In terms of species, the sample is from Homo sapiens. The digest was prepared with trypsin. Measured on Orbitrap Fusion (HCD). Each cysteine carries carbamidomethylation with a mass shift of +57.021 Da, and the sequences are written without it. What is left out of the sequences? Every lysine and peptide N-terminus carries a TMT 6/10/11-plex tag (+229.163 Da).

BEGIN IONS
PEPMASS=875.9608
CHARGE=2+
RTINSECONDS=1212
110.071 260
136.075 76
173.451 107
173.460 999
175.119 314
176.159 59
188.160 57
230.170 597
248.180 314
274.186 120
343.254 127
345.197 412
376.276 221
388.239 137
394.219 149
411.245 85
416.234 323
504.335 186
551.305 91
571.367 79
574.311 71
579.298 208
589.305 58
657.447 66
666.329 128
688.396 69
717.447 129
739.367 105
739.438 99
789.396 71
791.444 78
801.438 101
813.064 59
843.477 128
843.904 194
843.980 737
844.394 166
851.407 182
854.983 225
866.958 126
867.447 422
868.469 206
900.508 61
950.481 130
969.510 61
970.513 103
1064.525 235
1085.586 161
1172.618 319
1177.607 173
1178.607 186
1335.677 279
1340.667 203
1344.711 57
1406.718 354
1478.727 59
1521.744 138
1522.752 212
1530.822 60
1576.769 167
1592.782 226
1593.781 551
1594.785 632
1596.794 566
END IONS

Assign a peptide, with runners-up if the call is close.
DAYSGGAVNLYHVR - 99%

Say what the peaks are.
* 110.071 = immonium H
* 136.075 = immonium Y
* 175.119 = y1
* 230.170 = whole tag
* 274.186 = y2
* 345.197 = b1
* 388.239 = a2
* 394.219 = y3-NH3
* 411.245 = y3
* 416.234 = b2
* 551.305 = a3
* 574.311 = y4
* 579.298 = b3
* 666.329 = b4
* 739.367 = b12++
* 801.438 = y6
* 851.407 = b7
* 866.958 = prec-H2O++
* 867.447 = prec-NH3++
* 900.508 = y7
* 950.481 = b8
* 1064.525 = b9
* 1085.586 = y10
* 1172.618 = y11
* 1177.607 = b10
* 1178.607 = b10 isotope
* 1335.677 = y12
* 1340.667 = b11
* 1406.718 = y13

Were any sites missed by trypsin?
Missed sites: 0.

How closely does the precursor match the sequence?
The error is +4.0 ppm relative to the theoretical m/z of 875.9573.

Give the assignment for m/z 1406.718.
m/z 1406.718 is labelled y13, which refers to the last 13 residues (AYSGGAVNLYHVR), charge 1+.